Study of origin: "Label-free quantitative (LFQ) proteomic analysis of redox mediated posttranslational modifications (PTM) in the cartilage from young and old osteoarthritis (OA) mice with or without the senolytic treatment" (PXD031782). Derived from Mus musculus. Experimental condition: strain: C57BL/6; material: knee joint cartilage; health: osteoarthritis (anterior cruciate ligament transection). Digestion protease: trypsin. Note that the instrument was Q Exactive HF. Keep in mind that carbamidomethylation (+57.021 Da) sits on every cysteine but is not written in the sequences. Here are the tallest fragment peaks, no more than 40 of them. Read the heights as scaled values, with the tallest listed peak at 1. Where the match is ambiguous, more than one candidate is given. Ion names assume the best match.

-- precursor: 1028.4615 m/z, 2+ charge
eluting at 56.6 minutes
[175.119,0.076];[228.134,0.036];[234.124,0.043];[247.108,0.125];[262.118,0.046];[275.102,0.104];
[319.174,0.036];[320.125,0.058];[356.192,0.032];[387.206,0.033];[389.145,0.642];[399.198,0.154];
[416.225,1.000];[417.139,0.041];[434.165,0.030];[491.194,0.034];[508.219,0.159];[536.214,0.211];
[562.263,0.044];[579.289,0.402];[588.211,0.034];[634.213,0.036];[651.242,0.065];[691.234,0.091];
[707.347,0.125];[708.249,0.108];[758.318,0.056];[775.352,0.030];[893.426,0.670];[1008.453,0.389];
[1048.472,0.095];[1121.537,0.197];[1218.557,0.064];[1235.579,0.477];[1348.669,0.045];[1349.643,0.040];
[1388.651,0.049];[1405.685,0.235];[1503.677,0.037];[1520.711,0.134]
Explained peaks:
416.23 → y4
893.43 → y7
389.15 → b3
1235.58 → y10
579.29 → y5
1008.45 → y8
1405.69 → y12
536.21 → b4
1121.54 → y9
508.22 → a4
399.20 → y4-NH3
1520.71 → y13
707.35 → y6
247.11 → a2
275.10 → b2
1048.47 → b9
691.23 → b6-NH3
175.12 → y1
651.24 → b5
1218.56 → y10-NH3
320.13 → FDG internal
1388.65 → y12-NH3
262.12 → NF internal
1348.67 → y11
562.26 → y5-NH3
234.12 → NF-CO internal
1503.68 → y13-NH3
228.13 → LN internal
319.17 → y3
634.21 → b5-NH3
434.17 → NFDG internal
Best match: (pyro)-QYNFDGLNLDWQYPGSR
Probability correct: 99%
Formula: C94H126N24O29
Monoisotopic mass: 2054.9123 Da
Intensity explained: 94%
Backbone bonds with an ion: 14 of 16
Neutral mass: 2054.908 Da